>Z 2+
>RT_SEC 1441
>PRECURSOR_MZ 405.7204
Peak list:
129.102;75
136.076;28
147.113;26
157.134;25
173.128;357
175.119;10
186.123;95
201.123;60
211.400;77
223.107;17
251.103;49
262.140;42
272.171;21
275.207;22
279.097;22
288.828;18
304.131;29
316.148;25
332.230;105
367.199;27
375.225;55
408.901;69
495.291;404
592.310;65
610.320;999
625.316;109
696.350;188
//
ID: SLDYGKK
Match probability: 0.99
Calculated monoisotopic mass: 809.4283 Da | Precursor mass error: -2.6 ppm | Matched intensity: 77% | Backbone bonds with an ion: 5 of 6 | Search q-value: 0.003 | Source protein: Tubulin alpha-8 chain (TUBA8, Q2HJB8) | Organism: Bos taurus | Precursor neutral mass: 809.426 Da | Specificity: one end was not made by the enzyme | Order not fixed by the main ion series: S1-L2
Matched peaks:
147.113  y1
275.207  y2
332.230  y3
495.291  y4
610.320  y5
201.123  b2
316.148  b3
129.102  y1-18
592.310  y5-18
173.128  a2
186.123  int GK
251.103  int DY-28
279.097  int DY
136.076  immonium Y

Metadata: Biological source: Bos taurus. Sample conditions: material: assembled microtubules from brain tubulin; treatment: assembly with GDP-tubulin. Digested with trypsin. The measurements were made on Q Exactive HF.